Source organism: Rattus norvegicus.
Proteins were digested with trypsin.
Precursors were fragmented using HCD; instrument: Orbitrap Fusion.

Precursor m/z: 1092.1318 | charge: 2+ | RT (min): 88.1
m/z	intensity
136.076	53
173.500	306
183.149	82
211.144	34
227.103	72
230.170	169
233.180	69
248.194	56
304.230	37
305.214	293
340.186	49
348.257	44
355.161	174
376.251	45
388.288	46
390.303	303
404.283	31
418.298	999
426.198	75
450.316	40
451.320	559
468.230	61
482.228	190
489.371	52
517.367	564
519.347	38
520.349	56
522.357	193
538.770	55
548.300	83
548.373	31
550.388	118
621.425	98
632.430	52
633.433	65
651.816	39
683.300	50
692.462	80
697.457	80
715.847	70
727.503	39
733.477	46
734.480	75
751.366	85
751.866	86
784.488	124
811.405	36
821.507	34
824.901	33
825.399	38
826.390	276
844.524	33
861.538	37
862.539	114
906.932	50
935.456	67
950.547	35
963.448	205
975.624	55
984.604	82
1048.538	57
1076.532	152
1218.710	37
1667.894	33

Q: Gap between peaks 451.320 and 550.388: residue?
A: Peak-to-peak difference 99.068; matches valine (V), residue mass 99.068.

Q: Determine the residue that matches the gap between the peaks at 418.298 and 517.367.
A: gap=99.069; residue=valine (V); residue mass=99.068

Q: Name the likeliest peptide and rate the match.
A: [+304.2071]-IVPLNNEDSLSFVK[+304.2071] (confidence 99%)

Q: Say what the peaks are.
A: whole tag at 305.214 | a1 at 390.303 | b1 at 418.298 | y1 at 451.320 | a2 at 489.371 | b2 at 517.367 | y2 at 550.388 | int(PLNNED) at 683.300 | y3 at 697.457 | b4 at 727.503 | y4 at 784.488 | y6 at 984.604

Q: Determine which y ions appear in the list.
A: y1, y2, y3, y4 and y6.

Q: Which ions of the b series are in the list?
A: b1, b2 and b4.

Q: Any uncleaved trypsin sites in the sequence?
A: No.